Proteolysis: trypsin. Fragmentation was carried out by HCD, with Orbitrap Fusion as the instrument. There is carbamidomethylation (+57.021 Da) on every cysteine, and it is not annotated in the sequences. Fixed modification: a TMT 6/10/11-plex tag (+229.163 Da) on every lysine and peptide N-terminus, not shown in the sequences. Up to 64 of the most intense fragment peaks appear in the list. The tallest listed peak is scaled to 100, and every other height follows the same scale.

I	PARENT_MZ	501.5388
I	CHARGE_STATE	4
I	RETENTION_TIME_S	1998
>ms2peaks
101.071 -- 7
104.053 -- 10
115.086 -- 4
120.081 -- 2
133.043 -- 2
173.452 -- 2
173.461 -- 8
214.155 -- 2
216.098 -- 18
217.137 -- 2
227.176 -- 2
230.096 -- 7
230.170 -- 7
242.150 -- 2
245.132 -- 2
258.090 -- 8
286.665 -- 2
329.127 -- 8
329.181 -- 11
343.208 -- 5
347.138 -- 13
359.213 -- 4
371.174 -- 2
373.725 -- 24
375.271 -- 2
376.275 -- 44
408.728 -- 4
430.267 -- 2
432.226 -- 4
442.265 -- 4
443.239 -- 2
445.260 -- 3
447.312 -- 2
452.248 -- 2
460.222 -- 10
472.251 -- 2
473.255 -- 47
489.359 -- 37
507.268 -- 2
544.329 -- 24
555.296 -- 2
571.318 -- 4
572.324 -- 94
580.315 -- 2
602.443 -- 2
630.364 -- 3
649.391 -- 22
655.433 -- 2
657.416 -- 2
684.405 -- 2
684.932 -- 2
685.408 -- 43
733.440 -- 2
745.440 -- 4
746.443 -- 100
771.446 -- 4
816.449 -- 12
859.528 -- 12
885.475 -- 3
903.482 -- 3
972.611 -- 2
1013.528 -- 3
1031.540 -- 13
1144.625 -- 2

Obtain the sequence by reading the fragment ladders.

Taking the precursor at m/z 501.5388 with its charge of 4+, we get a neutral mass of 2002.126 Da.

Reading the y ions from the C-terminus, with water plus a proton (19.018) as the start:
y1 376.275: +357.257 = K(+229.16)
y2 489.359: +113.084 = L/I
y3 649.391: +160.032 = C(+57.02)
y4 746.443: +97.052 = P
y5 859.528: +113.085 = L/I
y6 972.611: +113.083 = L/I
MH+ exceeds the last y ion by 1030.52, corresponding to a gap of unknown composition

Reading the b ions from the N-terminus, with a proton (1.007) as the start:
b1 359.213: +358.206 = E with the terminal +229.16
b2 473.255: +114.042 = N
b3 572.324: +99.069 = V
b4 685.408: +113.084 = L/I
b5 816.449: +131.041 = M
b6 903.482: +87.033 = S
b7 1031.540: +128.058 = Q
b8 1144.625: +113.085 = L/I

Match: ENVIMSQILPCIK, calculated mass 2002.136 Da. The masses do not tell L from I, so that choice is not read from the ladders.

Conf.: confident
Assigned peaks:
| m/z | ion |
|---|---|
| 746.443 | y4+ |
| 572.324 | b3+ |
| 473.255 | b2+ |
| 376.275 | y1+ |
| 685.408 | b4+ |
| 489.359 | y2+ |
| 544.329 | a3+ |
| 373.725 | y4++ |
| 649.391 | y3+ |
| 216.098 | internal SQ |
| 1031.540 | b7+ |
| 347.138 | internal MSQ |
| 859.528 | y5+ |
| 816.449 | b5+ |
| 329.181 | internal SQI |
| 460.222 | internal IMSQ |
| 104.053 | immonium M |
| 329.127 | internal MSQ-H2O |
| 258.090 | internal PC |
| 230.170 | whole tag |
| 101.071 | immonium Q |
| 230.096 | internal PC-CO |
| 359.213 | b1+ |
| 442.265 | internal SQIL |
| 903.482 | b6+ |
| 1013.528 | b7-H2O+ |
| 445.260 | a2+ |
| 885.475 | b6-H2O+ |
| 1144.625 | b8+ |
| 371.174 | internal LPC |
| 214.155 | internal QI-CO |
| 242.150 | internal QI |
| 430.267 | y5++ |
| 972.611 | y6+ |
| 245.132 | internal IM |
| 217.137 | internal IM-CO |
| 555.296 | b3-NH3+ |
| 657.416 | a4+ |
| 133.043 | immonium C(cam) |
| 227.176 | internal IL |